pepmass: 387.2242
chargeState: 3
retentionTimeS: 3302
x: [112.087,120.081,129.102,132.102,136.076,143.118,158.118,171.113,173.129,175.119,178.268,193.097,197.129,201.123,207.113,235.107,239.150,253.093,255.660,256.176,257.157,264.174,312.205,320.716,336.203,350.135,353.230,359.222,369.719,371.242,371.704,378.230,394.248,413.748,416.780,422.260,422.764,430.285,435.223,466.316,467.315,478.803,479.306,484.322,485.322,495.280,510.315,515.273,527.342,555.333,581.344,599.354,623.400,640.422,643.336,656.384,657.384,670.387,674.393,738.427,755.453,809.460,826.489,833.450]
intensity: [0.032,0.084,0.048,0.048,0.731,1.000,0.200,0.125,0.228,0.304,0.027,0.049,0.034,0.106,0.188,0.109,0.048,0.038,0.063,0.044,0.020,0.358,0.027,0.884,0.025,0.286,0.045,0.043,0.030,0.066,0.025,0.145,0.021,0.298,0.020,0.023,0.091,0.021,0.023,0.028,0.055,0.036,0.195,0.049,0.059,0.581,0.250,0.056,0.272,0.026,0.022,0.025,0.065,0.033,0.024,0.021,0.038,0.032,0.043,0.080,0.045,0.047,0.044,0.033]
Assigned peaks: immonium R-NH3 at 112.087, immonium Y at 136.076, a_2 at 143.118, b_2 at 171.113, y_1 at 175.119, internal PV at 197.129, internal YA-CO at 207.113, internal YA at 235.107, y_4-NH3 2+ at 255.660, internal VR at 256.176, y_4 2+ at 264.174, y_5-NH3 2+ at 312.205, y_5 2+ at 320.716, internal YAD at 350.135, internal PVR at 353.230, y_6-NH3 2+ at 369.719, y_6 2+ at 378.230, y_7 2+ at 413.748, y_3 at 430.285, internal IPVR at 466.316, y_8 2+ at 495.280, y_4-NH3 at 510.315, y_4 at 527.342, y_5-NH3 at 623.400, y_5 at 640.422, y_6-NH3 at 738.427, y_6 at 755.453, y_7-NH3 at 809.460, y_7 at 826.489
Best match: GIYADIPVRR
Confidence: very high
PTMs: none
Elemental formula: C52H86N16O14
Monoisotopic mass: 1158.6509 Da
Matched intensity: 76%
Bond coverage: 7 of 9
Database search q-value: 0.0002
Species: Homo sapiens
Measured neutral mass: 1158.651 Da
Order not fixed by the main ion series: G1-I2, V8-R9

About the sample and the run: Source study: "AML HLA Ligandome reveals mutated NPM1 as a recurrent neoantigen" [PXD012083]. Organism: Homo sapiens. Experimental condition: clinical group: acute myeloid leukemia; extract: HLA-bound peptides (immunoprecipitation). Digestion protocol: none (no protease). Frag. method: HCD.